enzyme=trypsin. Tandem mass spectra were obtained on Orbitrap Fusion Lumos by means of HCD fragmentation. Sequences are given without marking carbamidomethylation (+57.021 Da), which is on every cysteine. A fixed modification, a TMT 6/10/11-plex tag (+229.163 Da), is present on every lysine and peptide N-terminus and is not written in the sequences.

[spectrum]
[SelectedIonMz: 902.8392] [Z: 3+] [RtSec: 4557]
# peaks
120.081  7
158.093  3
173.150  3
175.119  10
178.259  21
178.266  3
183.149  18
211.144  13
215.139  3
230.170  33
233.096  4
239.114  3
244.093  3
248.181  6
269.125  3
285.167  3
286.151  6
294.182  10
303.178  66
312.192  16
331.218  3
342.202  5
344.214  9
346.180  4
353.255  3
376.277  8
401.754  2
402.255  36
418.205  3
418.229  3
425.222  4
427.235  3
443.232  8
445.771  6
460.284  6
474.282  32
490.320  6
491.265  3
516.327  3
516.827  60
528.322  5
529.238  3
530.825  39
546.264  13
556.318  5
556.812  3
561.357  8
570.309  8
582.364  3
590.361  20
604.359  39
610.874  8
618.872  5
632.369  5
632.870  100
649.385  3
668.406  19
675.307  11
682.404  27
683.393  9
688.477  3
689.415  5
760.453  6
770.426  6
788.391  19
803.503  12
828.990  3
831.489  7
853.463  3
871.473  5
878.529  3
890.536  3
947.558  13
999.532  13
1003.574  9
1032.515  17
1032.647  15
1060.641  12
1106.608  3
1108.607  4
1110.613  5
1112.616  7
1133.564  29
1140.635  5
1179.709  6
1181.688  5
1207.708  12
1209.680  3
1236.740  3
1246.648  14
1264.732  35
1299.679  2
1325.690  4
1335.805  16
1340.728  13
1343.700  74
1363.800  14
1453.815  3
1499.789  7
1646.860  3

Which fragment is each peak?
175.119 = y(1) +R | 303.178 = y(2) +Q | 418.205 = y(3) +D | 546.264 = y(4) +Q | 675.307 = y(5) +E | 788.391 = y(6) +L | 1032.515 = y(8) +ML | 1133.564 = y(9) +T | 1246.648 = y(10) +L | 1343.700 = y(11) +P | 1499.789 = y(13) +GV | 1646.860 = y(14) +F | 331.218 = b(1) +T | 688.477 = b(2) +K | 803.503 = b(3) +D | 402.255 = b(3)²⁺ | 890.536 = b(4) +S | 445.771 = b(4)²⁺ | 947.558 = b(5) +G | 474.282 = b(5)²⁺ | 1060.641 = b(6) +L | 530.825 = b(6)²⁺ | 1207.708 = b(7) +F | 604.359 = b(7)²⁺ | 1264.732 = b(8) +G | 632.870 = b(8)²⁺ | 1363.800 = b(9) +V | 682.404 = b(9)²⁺ | 158.093 = y(1)-NH3 | 285.167 = y(2)-H2O | 286.151 = y(2)-NH3 | 529.238 = y(4)-NH3 | 1325.690 = y(11)-H2O | 871.473 = y(15)-H2O²⁺ | 828.990 = b(12)-H2O²⁺ | 1032.647 = a(6) | 1179.709 = a(7) | 1236.740 = a(8) | 1335.805 = a(9) | 183.149 = internal PL-CO | 211.144 = internal PL | 215.139 = internal LT | 233.096 = internal TM | 244.093 = internal QD | 294.182 = internal PLT-H2O | 312.192 = internal PLT | 346.180 = internal LTM | 443.232 = internal PLTM | 556.318 = internal PLTML | 120.081 = imm(F) | 230.170 = tag ion

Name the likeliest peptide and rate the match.
TKDSGLFGVPLTMLLEQDQR (high)
Apparently also in the isolation window: NPELSTQLIDIIHTAAAQANK, 3+, precursor 902.85. Ions: 376.277 = y(1) | 490.320 = y(2) | 561.357 = y(3) | 570.309 = b(3) | 683.393 = b(4) | 689.415 = y(4) | 760.453 = y(5) | 770.426 = b(5) | 831.489 = y(6) | 999.532 = b(7) | 1003.574 = y(8) | 1112.616 = b(8) | 1140.635 = y(9) | 1340.728 = b(10) | 1453.815 = b(11)